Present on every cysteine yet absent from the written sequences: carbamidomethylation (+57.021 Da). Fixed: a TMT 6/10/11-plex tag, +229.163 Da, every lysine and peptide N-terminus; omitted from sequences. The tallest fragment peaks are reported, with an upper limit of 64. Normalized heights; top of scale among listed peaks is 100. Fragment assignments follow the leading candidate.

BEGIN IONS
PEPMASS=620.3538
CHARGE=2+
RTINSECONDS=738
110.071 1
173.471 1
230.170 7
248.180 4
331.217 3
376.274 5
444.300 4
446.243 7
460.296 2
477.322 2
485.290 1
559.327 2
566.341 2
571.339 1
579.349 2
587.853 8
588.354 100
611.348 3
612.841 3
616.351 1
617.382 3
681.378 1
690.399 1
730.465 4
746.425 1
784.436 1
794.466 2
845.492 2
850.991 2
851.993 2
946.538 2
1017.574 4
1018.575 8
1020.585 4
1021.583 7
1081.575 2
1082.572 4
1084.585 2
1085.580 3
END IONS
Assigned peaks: 588.354: a4, 230.170: whole tag, 446.243: b2, 376.274: y1, 730.465: y5-CH4SO, 331.217: b1, 611.348: parent-H2O++, 617.382: y4-CH4SO, 460.296: y2-NH3, 559.327: b3, 845.492: y6-CH4SO, 794.466: y5, 477.322: y2, 616.351: b4, 681.378: y4
Assignment: TDLGM(+15.99)TK
Match confidence: 0.90
Chemical formula: C47[13C]8H96N10[15N]2O17S | Monoisotopic mass: 1238.6946 Da | Error: -1.3 ppm | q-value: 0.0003 | Taxon: Chaetomium thermophilum

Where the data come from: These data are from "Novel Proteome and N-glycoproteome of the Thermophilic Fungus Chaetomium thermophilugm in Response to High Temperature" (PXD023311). The sample is from Thermochaetoides thermophila. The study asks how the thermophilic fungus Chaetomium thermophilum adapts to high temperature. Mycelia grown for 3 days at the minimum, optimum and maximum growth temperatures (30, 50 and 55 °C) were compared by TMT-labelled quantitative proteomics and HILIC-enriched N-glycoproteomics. The sample: strain: CGMCC 3.17990; material: mycelium; medium: CCM medium; time: 3 days growth; temperature: 30, 50 and 55 °C mixed in one TMT set; fraction: 1. The peptides result from digestion with trypsin. Instrument: Q Exactive Plus, HCD.